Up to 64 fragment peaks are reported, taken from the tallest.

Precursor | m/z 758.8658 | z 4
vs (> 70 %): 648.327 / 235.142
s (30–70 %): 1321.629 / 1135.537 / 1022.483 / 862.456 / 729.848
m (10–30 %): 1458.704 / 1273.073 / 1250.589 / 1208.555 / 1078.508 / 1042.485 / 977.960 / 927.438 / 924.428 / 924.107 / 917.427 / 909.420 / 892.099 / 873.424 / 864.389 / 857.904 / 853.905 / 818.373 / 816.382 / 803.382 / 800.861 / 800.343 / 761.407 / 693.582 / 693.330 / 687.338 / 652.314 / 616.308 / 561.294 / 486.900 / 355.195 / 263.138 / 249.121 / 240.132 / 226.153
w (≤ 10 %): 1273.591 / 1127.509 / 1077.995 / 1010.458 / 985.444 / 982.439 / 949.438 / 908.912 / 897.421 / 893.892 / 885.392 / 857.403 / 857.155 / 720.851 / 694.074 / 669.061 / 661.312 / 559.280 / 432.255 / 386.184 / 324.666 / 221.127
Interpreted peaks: y3 (432.255), y4 (561.294), y5 (648.327), y5++ (324.666), y6 (761.407), y7 (862.456), y8 (1022.483), y10 (1250.589), y11 (1321.629), y11++ (661.312), y12 (1458.704), y12++ (729.848), y12+++ (486.900), y13++ (803.382), y14++ (853.905), y15++ (927.438), y16++ (977.960), y16+++ (652.314), y17++ (1042.485), y18++ (1077.995), y20++ (1208.555), y21++ (1273.073), y22++++ (669.061), y23+++ (924.107), y23++++ (693.330), b2 (263.138), b9 (1078.508), b16++ (949.438), y9-H2O++ (559.280), y12-H2O++ (720.851), b19-H2O++ (1127.509), a2 (235.142), internal TF-CO (221.127), internal PK (226.153), internal TF (249.121), internal PKE (355.195), internal PKEFN (616.308), internal PKEFNA (687.338), y23++++ isotope (693.582)
Best candidate: YVPKEFNAETFTFHADIC[+57.0215]TLSEKER, probability 99%
Modified residues: carbamidomethylation on C18
Elemental formula: C136H202N34O43S
Theoretical neutral mass: 3031.4386 Da
Share of listed intensity explained: 72%
From protein: Albumin (ALB, P02768)
Species: Homo sapiens
Observed mass: 3031.434 Da

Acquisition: Taxon: Homo sapiens. Conditions of this sample: material: urine; method: MStern blot, Q Exactive, 75 min gradient, DDA. Fragmentation mode: HCD.